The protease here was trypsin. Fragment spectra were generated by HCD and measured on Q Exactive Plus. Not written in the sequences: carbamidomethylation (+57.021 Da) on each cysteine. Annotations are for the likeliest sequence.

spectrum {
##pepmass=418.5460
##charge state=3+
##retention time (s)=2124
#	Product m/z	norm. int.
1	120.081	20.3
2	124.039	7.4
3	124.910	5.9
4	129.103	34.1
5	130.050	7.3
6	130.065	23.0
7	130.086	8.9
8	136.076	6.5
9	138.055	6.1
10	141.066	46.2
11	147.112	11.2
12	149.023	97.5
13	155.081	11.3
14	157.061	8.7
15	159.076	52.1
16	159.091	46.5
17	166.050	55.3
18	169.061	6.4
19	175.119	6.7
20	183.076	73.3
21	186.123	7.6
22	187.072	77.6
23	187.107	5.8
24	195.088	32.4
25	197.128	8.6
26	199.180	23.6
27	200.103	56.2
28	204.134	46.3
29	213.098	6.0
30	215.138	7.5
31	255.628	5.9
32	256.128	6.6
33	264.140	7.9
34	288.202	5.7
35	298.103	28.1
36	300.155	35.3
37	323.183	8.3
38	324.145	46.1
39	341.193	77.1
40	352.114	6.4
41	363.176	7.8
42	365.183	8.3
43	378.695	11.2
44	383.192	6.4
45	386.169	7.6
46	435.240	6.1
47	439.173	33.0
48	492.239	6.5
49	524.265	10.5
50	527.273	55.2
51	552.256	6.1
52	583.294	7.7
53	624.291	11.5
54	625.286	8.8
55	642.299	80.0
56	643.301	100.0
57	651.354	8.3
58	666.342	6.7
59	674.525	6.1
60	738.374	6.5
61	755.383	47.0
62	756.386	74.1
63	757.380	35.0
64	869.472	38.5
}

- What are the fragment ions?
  {"147.112": "y1", "204.134": "y2", "341.193": "y3", "527.273": "y4", "264.140": "y4^2", "642.299": "y5", "755.383": "y6", "200.103": "b2", "386.169": "b4", "129.103": "y1-18", "130.086": "y1-17", "186.123": "y2-18", "187.107": "y2-17", "323.183": "y3-18", "255.628": "y4-17^2", "624.291": "y5-18", "183.076": "b2-17", "300.155": "internal GEL", "439.173": "internal DWH", "552.256": "internal LDWH", "159.091": "imm W"}

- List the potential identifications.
  AQGELLDWHGK
Estimated probability: 99%

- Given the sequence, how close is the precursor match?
  theoretical_mz=418.5473; error=-3.1 ppm.

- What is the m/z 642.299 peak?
  m/z 642.299 is y5: the last 5 residues (DWHGK), charge 1+.